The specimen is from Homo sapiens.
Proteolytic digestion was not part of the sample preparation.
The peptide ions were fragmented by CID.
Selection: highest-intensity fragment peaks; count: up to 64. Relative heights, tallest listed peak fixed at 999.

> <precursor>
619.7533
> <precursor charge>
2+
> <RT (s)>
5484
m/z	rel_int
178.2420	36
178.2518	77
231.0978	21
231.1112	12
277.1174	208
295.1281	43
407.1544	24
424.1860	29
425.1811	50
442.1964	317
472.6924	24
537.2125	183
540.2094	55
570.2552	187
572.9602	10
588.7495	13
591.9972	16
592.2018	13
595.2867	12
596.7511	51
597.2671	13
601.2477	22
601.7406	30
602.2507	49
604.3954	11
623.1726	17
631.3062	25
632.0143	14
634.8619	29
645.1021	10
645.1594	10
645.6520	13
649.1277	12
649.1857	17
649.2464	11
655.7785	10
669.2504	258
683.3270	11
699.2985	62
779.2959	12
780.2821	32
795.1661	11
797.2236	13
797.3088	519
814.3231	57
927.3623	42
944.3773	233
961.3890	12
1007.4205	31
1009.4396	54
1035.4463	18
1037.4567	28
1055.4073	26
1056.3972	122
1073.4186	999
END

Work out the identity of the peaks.
1073.4186 b8
797.3088 b6
442.1964 y3
669.2504 b5
944.3773 b7
277.1174 y2-18
570.2552 y4
1056.3972 b8-17
699.2985 y5
814.3231 y6
540.2094 b4
425.1811 b3
295.1281 y2
780.2821 b6-17
424.1860 y3-18
1055.4073 b8-18
961.3890 y7
779.2959 b6-18

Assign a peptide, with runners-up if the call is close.
NYFDEQFEF
Probability: 99%
Runners-up: -

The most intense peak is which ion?
The peak at m/z 1073.4186 is b8: the first 8 residues (NYFDEQFE), charge 1+.